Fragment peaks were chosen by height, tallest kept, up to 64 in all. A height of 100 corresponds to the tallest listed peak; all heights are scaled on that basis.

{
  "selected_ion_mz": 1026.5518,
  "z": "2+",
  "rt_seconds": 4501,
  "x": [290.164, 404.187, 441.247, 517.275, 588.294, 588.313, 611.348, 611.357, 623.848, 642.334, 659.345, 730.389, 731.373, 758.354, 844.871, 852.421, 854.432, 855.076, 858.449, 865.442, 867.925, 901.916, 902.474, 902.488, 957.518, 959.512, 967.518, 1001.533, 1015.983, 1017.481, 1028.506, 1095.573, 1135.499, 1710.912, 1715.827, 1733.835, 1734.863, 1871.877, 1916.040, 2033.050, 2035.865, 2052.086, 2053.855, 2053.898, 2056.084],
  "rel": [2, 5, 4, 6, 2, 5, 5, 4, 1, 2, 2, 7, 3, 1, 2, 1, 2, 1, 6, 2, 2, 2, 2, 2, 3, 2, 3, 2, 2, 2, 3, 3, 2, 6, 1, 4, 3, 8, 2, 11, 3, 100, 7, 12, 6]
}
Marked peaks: y3 404.19, b5 441.25, y4 517.28, y5 588.31, b7 611.35, y6 659.35, y7 730.39, b9 854.43, y8 858.45, y9 957.52, b10 967.52, b11 1095.57, y16 1710.91, prec 2052.09
Likeliest peptide: GGQVVGLNELQVQAAALDNR
Probability: 99%
Modifications: none | Theoretical neutral mass: 2051.0760 Da | Mass error: +6.4 ppm | Intensity explained: 62% | Backbone bonds with an ion: 12 of 19 | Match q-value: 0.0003 | Observed mass: 2051.089 Da

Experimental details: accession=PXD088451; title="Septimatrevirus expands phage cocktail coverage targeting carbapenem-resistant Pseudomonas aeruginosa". Protein cleavage by trypsin. Data were collected on timsTOF HT.